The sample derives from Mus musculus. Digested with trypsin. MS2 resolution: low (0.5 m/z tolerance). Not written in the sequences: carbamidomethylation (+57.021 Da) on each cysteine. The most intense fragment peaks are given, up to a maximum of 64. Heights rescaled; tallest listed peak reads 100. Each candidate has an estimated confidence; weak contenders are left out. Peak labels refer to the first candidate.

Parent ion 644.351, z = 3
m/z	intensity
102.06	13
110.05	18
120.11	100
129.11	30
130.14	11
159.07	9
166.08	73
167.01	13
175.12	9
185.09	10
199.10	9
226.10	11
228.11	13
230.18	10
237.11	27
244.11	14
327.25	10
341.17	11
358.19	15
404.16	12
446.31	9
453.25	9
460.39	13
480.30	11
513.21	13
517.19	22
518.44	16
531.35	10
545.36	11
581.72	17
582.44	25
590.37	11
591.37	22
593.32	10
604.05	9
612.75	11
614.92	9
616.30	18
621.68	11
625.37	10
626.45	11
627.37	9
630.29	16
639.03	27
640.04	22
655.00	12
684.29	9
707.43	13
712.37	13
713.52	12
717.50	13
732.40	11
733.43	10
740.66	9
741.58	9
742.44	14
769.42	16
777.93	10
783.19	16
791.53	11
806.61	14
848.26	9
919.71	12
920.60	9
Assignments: 166.08: y1, 237.11: y2, 769.42: y7, 230.18: b2, 480.30: b4, 593.32: b5, 707.43: b6, 460.39: b8^2, 639.03: b11^2, 712.37: b12^2, 791.53: b14^2, 848.26: b15^2, 110.05: imm(H), 120.11: imm(F)
Match: TKHLLNVINENFGTLAF, probability 99%
Molecular formula: C89H139N23O25; Monoisotopic mass: 1930.0312 Da; Explained intensity: 36%; Cleavages seen: 11 of 16; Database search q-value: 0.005; Organism: Mus musculus; Precursor neutral mass: 1930.031 Da